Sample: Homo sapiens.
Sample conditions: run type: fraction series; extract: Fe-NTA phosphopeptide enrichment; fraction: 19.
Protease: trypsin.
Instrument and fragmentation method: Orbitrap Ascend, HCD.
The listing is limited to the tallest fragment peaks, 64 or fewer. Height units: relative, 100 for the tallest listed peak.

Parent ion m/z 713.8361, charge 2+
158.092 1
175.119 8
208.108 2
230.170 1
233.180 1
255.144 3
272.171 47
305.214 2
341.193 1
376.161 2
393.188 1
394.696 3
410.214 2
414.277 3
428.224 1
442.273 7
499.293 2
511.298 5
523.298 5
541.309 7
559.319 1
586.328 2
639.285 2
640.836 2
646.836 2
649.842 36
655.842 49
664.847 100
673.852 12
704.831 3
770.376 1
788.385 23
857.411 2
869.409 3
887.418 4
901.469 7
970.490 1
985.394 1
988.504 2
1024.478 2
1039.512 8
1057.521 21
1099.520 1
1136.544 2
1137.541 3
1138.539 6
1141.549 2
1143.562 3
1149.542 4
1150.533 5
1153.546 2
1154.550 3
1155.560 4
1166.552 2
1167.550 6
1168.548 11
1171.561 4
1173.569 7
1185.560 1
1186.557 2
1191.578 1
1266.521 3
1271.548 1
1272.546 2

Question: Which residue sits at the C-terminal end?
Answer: R (arginine).

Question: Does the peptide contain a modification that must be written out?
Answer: Modified: yes (a TMTpro tag on the N-terminus and phosphorylation on S8).

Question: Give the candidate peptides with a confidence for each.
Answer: [TMTpro]-HGSSDISS[Phospho]PR
Est. probability: 99%
Not ruled out: none

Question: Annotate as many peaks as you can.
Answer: y1-NH3 158.09, y1 175.12, y2-NH3 255.14, y2 272.17, cleaved tag 305.21, y3-H3PO4 341.19, b5++ 394.70, a1 414.28, y4-H3PO4 428.22, b1 442.27, b2 499.29, y5-H3PO4 541.31, b3 586.33, y5 639.29, precursor-H3PO4++ 664.85, precursor-H2O++ 704.83, b5-H2O 770.38, b5 788.39, y9-H3PO4 887.42, b6 901.47, b7-H2O 970.49, y9 985.39, b7 988.50, b8-H3PO4 1057.52

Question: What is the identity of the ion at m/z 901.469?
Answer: m/z 901.469 represents b6, namely the first 6 residues (HGSSDI), charge 1+.